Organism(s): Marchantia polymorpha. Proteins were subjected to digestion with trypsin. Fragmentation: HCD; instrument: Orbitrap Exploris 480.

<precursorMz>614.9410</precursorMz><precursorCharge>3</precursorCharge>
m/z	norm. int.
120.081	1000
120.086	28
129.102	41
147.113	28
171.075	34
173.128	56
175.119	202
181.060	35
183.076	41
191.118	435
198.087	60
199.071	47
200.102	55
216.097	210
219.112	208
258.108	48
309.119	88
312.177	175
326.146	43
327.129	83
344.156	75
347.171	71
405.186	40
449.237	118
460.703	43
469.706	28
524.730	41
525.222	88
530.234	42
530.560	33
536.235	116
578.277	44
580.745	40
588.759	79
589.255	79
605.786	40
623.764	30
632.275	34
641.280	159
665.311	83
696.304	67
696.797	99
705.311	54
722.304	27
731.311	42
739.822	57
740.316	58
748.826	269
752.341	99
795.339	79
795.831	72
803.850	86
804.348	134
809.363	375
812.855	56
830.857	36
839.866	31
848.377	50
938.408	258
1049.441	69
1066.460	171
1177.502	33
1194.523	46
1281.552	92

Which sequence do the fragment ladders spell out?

Since the precursor at m/z 614.9410 has charge 3+, its neutral mass is 1841.801 Da.

Start at 19.018 (water plus a proton) and follow the y series from the C-terminus:
y1 175.119: +156.101 = R
y2 312.177: +137.058 = H
y3 449.237: +137.060 = H
y4 578.277: +129.040 = E
y5 665.311: +87.034 = S
y6 752.341: +87.030 = S
y7 809.363: +57.022 = G
y8 938.408: +129.045 = E
y9 1066.460: +128.052 = Q
y10 1194.523: +128.063 = Q
y11 1281.552: +87.029 = S
Mass difference, last y ion to MH+: 561.26 = an unresolved gap

From a start of one proton (1.007), the b ions read from the N-terminal end:
b2 219.112: +218.105 = a mass that would fit A + F
b3 347.171: +128.059 = Q

Given the precursor mass, the b ion at 347.171 and the y ion at 1281.552 break bonds that are 215.09 apart: a mass that would fit N + T, or Q + S

What the steps support is <gap 218.105>Q<gap 215.09>SQQEGSSEHHR; they leave the rest open.

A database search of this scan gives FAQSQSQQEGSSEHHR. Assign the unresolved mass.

- FA: calculated 218.106, observed 218.105
- SQ: calculated 215.091, observed 215.09
The whole peptide comes to 1841.804 Da, against 1841.801 measured.

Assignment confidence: firm, 99%
Explained peaks: 120.08 (imm. F) | 175.12 (y1) | 191.12 (a2) | 198.09 (int. QS-H2O) | 200.10 (int. AQ) | 216.10 (int. QS) | 219.11 (b2) | 258.11 (int. QE) | 312.18 (y2) | 326.15 (int. QSQ-H2O) | 344.16 (int. QSQ) | 347.17 (b3) | 405.19 (y7(2+)) | 449.24 (y3) | 460.70 (y8-H2O(2+)) | 469.71 (y8(2+)) | 524.73 (y9-H2O(2+)) | 525.22 (y9-NH3(2+)) | 578.28 (y4) | 588.76 (y10-H2O(2+)) | 589.26 (y10-NH3(2+)) | 641.28 (y11(2+)) | 665.31 (y5) | 696.30 (y12-H2O(2+)) | 696.80 (y12-NH3(2+)) | 705.31 (y12(2+)) | 739.82 (y13-H2O(2+)) | 740.32 (y13-NH3(2+)) | 748.83 (y13(2+)) | 752.34 (y6) | 803.85 (y14-H2O(2+)) | 804.35 (y14-NH3(2+)) | 809.36 (y7) | 812.86 (y14(2+)) | 839.87 (y15-NH3(2+)) | 848.38 (y15(2+)) | 938.41 (y8) | 1049.44 (y9-NH3) | 1066.46 (y9) | 1177.50 (y10-NH3) | 1194.52 (y10) | 1281.55 (y11)